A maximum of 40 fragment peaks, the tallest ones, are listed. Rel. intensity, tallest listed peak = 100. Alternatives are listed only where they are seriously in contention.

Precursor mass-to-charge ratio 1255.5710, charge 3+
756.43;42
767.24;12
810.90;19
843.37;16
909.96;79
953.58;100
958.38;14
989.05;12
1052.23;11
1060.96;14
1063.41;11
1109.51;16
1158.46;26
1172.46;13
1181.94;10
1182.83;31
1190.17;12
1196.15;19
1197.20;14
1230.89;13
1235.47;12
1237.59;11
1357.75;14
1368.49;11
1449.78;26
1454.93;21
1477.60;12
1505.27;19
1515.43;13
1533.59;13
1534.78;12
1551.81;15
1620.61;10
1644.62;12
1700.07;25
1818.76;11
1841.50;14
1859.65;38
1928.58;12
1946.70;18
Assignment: unidentified

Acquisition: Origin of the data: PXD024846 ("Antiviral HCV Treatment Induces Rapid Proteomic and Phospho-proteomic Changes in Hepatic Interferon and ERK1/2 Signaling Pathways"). Material from Homo sapiens was analysed. Experimental condition: material: liver biopsy; clinical group: chronic hepatitis C virus infection; treatment: before and after direct-acting antiviral therapy mixed in TMT plex. Acquisition was done on Orbitrap Fusion. Low-resolution MS/MS; allow 0.5 m/z on fragment masses.